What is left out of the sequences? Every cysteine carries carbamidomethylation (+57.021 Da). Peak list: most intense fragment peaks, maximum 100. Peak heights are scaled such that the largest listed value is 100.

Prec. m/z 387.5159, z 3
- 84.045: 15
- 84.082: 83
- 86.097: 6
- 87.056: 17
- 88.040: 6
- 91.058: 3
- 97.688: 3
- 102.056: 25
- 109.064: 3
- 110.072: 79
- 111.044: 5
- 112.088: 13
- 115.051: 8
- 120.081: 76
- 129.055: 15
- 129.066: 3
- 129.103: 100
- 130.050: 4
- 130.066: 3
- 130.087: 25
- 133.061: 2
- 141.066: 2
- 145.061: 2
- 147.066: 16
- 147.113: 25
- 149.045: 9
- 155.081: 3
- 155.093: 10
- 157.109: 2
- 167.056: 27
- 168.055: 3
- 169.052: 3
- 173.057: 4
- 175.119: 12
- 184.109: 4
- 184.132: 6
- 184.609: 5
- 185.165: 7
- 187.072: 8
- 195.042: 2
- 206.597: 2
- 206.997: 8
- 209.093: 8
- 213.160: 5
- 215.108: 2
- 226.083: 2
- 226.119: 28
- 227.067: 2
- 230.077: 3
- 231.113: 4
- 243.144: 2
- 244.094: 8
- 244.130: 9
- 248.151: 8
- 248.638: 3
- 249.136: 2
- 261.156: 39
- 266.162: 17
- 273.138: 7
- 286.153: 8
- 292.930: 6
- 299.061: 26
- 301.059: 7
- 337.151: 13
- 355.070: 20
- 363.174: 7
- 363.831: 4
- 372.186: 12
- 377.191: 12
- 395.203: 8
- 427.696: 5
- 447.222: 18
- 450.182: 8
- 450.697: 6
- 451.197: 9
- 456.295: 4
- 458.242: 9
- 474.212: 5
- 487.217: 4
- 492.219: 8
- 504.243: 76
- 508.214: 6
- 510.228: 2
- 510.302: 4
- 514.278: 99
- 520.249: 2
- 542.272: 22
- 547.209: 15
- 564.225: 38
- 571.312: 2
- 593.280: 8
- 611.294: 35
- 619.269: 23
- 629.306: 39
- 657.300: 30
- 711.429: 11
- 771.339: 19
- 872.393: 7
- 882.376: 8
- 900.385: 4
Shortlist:
1. HKEFDGGENK (0.99)
Modifications: none; Precursor mass error: +0.1 ppm; Matched intensity: 64%; Bond coverage: 8 of 9; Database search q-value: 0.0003; Precursor neutral mass: 1159.526 Da; Residues the ladder does not order: H1-K2
Identified fragments:
| m/z | ion |
|---|---|
| 84.045 | imm(E-H2O) |
| 84.082 | imm(K-NH3) |
| 87.056 | imm(N) |
| 88.040 | imm(D) |
| 102.056 | imm(E) |
| 110.072 | imm(H) |
| 120.081 | imm(F) |
| 129.103 | y1-H2O |
| 130.087 | y1-NH3 |
| 147.113 | y1 |
| 215.108 | y4-H2O++ |
| 226.083 | int(GGE-H2O) |
| 230.077 | int(DGG) |
| 243.144 | y2-H2O |
| 244.094 | int(GGE) |
| 244.130 | y2-NH3 |
| 248.151 | b2-H2O |
| 249.136 | b2-NH3 |
| 261.156 | y2 |
| 266.162 | b2 |
| 372.186 | y3-H2O |
| 377.191 | b3-H2O |
| 395.203 | b3 |
| 447.222 | y4 |
| 450.697 | b8++ |
| 487.217 | y5-NH3 |
| 504.243 | y5 |
| 514.278 | a4 |
| 542.272 | b4 |
| 619.269 | y6 |
| 629.306 | a5 |
| 657.300 | b5 |
| 771.339 | b7 |
| 872.393 | a8 |
| 882.376 | b8-H2O |
| 900.385 | b8 |

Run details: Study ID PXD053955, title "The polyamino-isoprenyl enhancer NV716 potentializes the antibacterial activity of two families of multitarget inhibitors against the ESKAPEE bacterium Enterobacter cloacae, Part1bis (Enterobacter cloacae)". The sample derives from Enterobacter cloacae. Experimental condition: strain: ATCC 23355; material: cell lysate; extract: streptavidin enrichment of click-labelled proteins. The digestion used trypsin. What were the spectra measured on? Q Exactive Plus. The peak lists were processed by MaxQuant, which moves fragments of known charge to their 1+ m/z.